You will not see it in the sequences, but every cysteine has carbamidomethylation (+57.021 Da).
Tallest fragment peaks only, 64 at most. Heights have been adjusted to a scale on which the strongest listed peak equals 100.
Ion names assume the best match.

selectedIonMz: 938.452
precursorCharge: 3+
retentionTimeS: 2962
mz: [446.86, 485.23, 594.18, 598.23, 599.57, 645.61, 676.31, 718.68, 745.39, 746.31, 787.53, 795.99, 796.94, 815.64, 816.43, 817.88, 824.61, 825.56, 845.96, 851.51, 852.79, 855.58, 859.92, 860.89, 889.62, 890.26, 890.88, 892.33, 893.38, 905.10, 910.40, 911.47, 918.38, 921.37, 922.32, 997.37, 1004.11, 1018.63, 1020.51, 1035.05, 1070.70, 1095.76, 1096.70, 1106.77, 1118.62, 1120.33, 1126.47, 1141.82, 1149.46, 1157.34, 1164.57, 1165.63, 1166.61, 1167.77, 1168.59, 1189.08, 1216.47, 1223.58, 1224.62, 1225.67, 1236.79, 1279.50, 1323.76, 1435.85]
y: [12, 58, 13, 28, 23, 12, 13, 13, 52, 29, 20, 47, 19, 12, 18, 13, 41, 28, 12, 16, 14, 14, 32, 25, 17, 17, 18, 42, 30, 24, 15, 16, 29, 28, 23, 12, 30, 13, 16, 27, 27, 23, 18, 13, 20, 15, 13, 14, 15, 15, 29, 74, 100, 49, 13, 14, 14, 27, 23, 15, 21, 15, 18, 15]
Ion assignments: 485.23 [y4], 598.23 [y5], 745.39 [y6], 892.33 [y7], 1020.51 [y8], 1164.57 [y10], 795.99 [y14^2], 824.61 [y15^2], 859.92 [y16^2], 910.40 [b9], 1166.61 [b12], 1223.58 [b13], 1035.05 [b21^2], 446.86 [y7^2 or b9-H2O^2], 746.31 [y6 iso1], 893.38 [y7 iso1], 1167.77 [b12 iso1], 1224.62 [b13 iso1]
Best match: HTGP(ox)GILSMANAGPNTNGSQFFICTAK(+6)
Confidence: uncertain
Next best: HTGPGILSM(ox)ANAGPNTNGSQFFICTAK(+6) (outside chance)
Same sequence; the site is what is uncertain.
Protein: Peptidyl-prolyl cis-trans isomerase A (Ppia, P17742) | Protein positions: 92-118 | Taxon: Mus musculus | Neutral mass: 2812.334 Da

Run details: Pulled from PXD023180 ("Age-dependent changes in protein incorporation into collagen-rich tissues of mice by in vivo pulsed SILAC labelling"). Sample: Mus musculus. The sample: treatment: pulsed SILAC heavy lysine diet. The sample was digested using trypsin. Frag. method: CID. MS2 resolution: low (0.5 m/z tolerance).